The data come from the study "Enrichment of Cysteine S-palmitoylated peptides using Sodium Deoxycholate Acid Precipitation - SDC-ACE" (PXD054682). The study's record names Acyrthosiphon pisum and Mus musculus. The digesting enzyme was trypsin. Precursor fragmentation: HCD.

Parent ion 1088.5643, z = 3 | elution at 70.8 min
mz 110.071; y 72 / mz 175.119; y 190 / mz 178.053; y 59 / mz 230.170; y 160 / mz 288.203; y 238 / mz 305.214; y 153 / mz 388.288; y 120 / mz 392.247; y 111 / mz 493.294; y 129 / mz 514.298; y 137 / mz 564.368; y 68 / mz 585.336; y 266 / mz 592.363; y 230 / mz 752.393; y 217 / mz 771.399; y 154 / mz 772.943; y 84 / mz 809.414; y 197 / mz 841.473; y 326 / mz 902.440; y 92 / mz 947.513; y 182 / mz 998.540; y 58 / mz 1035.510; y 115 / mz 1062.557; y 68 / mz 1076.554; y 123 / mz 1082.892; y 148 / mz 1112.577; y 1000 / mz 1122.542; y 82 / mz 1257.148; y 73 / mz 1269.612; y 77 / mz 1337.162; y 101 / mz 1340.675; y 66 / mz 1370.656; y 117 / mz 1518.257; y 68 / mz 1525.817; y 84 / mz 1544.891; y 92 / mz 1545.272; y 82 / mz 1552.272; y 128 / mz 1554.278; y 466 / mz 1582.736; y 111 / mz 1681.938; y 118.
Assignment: [+304.2071]-STVC[+57.0215]GPESFTPDHK[+304.2071]PLMGEAPELR (0.99)
Modified residues: a TMTpro tag on the N-terminus, carbamidomethylation on C4 and a TMTpro tag on K14
Calculated monoisotopic mass: 3262.6612 Da
Precursor mass error: +3.0 ppm
Share of listed intensity explained: 78%
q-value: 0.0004
Source protein: Sarcosine dehydrogenase, mitochondrial (Sardh, Q99LB7)
Position in protein: 379-402
Residues the ladder does not order: P6-E7, P11-D12, P15-L16, G18-E19, P21-E22
Ion assignments:
mz 110.071; y 72; id imm(H) / mz 175.119; y 190; id y1 / mz 178.053; y 59; id n/a / mz 230.170; y 160; id n/a / mz 288.203; y 238; id y2 / mz 305.214; y 153; id tag ion / mz 388.288; y 120; id n/a / mz 392.247; y 111; id b1 / mz 493.294; y 129; id b2 / mz 514.298; y 137; id y4 / mz 564.368; y 68; id a3 / mz 585.336; y 266; id y5 / mz 592.363; y 230; id b3 / mz 752.393; y 217; id b4 / mz 771.399; y 154; id y7 / mz 772.943; y 84; id y11^2 / mz 809.414; y 197; id b5 / mz 841.473; y 326; id y12^2 / mz 902.440; y 92; id y8 / mz 947.513; y 182; id y14^2 / mz 998.540; y 58; id n/a / mz 1035.510; y 115; id b7 / mz 1062.557; y 68; id y16-H2O^2 / mz 1076.554; y 123; id b14^2 / mz 1082.892; y 148; id precursor-NH3^3 / mz 1112.577; y 1000; id y10 / mz 1122.542; y 82; id b8 / mz 1257.148; y 73; id n/a / mz 1269.612; y 77; id b9 / mz 1337.162; y 101; id n/a / mz 1340.675; y 66; id n/a / mz 1370.656; y 117; id b10 / mz 1518.257; y 68; id n/a / mz 1525.817; y 84; id n/a / mz 1544.891; y 92; id y11 / mz 1545.272; y 82; id b23^2 / mz 1552.272; y 128; id n/a / mz 1554.278; y 466; id n/a / mz 1582.736; y 111; id b12 / mz 1681.938; y 118; id y12.